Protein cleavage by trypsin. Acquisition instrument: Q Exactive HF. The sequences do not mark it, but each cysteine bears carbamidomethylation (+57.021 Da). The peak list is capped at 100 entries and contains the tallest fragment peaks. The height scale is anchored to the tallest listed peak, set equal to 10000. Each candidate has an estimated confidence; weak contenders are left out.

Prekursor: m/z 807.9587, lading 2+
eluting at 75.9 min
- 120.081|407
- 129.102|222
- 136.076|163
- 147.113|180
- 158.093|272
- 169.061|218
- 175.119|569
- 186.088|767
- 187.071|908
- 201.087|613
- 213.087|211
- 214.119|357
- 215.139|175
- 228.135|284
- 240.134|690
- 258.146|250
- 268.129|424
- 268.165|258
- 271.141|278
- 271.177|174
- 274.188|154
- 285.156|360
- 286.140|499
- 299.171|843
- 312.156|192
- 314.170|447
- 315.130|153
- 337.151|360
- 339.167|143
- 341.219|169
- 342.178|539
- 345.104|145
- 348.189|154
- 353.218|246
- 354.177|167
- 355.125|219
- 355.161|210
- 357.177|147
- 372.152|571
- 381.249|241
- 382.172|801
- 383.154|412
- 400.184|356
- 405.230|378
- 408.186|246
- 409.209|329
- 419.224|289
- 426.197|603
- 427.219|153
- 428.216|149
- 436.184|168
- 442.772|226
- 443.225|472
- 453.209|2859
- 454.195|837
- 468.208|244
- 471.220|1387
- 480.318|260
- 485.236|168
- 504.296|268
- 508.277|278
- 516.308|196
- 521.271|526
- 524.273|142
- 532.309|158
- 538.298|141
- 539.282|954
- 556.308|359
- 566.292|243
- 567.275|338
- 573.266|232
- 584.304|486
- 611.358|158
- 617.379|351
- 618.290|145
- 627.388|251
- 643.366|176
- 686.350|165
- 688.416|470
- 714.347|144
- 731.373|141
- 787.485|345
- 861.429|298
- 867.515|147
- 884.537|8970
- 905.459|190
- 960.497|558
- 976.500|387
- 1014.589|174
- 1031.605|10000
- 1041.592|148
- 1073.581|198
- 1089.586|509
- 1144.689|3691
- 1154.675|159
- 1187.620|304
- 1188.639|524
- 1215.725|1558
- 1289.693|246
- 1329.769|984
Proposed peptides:
1. EGVNAIFPVALVMVR [confident, 99%]
PTMs: none
Molecular formula: C74H123N19O19S
Monoisotopic mass: 1613.8963 Da
Backbone bonds with an ion: 13 of 14
Observed mass: 1613.903 Da
Stretches of unproven order: E1-G2
Interpreted peaks: Imm-F = 120.081 | y(1)-NH3+ = 158.093 | b(2)-H2O+ = 169.061 | y(1)+ = 175.119 | NA internal = 186.088 | b(2)+ = 187.071 | VN internal = 214.119 | a(3)+ = 258.146 | b(3)-H2O+ = 268.129 | PVA internal = 268.165 | GVN internal = 271.141 | y(2)+ = 274.188 | VNA internal = 285.156 | b(3)+ = 286.140 | NAI internal = 299.171 | GVNA internal = 342.178 | PVAL internal = 381.249 | b(4)-H2O+ = 382.172 | b(4)-NH3+ = 383.154 | b(4)+ = 400.184 | y(3)+ = 405.230 | y(8)++ = 442.772 | a(5)+ = 443.225 | b(5)-H2O+ = 453.209 | b(5)-NH3+ = 454.195 | b(5)+ = 471.220 | PVALV internal = 480.318 | y(4)+ = 504.296 | y(9)++ = 516.308 | a(6)+ = 556.308 | b(6)-H2O+ = 566.292 | b(6)-NH3+ = 567.275 | b(6)+ = 584.304 | PVALVM internal = 611.358 | y(5)+ = 617.379 | y(6)+ = 688.416 | b(7)-NH3+ = 714.347 | b(7)+ = 731.373 | y(7)+ = 787.485 | y(8)-NH3+ = 867.515 | y(8)+ = 884.537 | y(9)-NH3+ = 1014.589 | y(9)+ = 1031.605 | y(10)+ = 1144.689 | y(11)+ = 1215.725 | y(12)+ = 1329.769